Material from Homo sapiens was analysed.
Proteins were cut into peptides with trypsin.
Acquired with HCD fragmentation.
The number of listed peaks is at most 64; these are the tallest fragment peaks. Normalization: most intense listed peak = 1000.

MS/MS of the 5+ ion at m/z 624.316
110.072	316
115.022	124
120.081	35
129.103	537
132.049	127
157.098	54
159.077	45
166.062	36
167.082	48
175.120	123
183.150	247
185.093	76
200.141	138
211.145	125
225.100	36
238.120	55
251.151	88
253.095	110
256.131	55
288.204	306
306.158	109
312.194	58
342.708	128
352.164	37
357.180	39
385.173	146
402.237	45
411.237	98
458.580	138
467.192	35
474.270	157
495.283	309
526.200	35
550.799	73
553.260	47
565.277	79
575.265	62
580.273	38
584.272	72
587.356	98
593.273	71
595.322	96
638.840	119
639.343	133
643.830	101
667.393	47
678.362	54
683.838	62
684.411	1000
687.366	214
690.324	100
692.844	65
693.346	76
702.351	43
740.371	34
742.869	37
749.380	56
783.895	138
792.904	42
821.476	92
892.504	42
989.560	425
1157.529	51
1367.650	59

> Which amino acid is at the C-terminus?
Arginine (R)

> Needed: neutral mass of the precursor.
With 1.00728 as the proton mass, (m/z − 1.00728) × 5 = 3116.544 Da.

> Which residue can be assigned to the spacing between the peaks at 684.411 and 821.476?
The interval measures 137.065 and matches histidine (H), residue mass 137.059.

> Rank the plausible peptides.
AKPLTSTSESHSGTLSC(cam)PSAEPAHPLGELR [0.99]

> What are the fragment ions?
175.12: y1
288.20: y2
474.27: y4
587.36: y5
684.41: y6
342.71: y6++
821.48: y7
411.24: y7++
892.50: y8
989.56: y9
495.28: y9++
595.32: y11++
638.84: y12++
687.37: y13++
458.58: y13+++
200.14: b2
692.84: b14++
749.38: b15++
792.90: b16++
402.24: y7-H2O++
550.80: y10-H2O++
678.36: y13-H2O++
1367.65: b14-NH3
683.84: b14-H2O++
783.90: b16-H2O++
157.10: internal-PS-CO
159.08: internal-GT
167.08: internal-PS-H2O
183.15: internal-PL-CO
185.09: internal-PS
211.15: internal-PL
225.10: internal-SH
238.12: internal-PSA-H2O
256.13: internal-PSA
306.16: internal-PAH
312.19: internal-PLT
385.17: internal-PSAE
110.07: imm(H)
639.34: y12++ isotope
693.35: b14++ isotope

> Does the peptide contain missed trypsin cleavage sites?
Missed cleavages: none.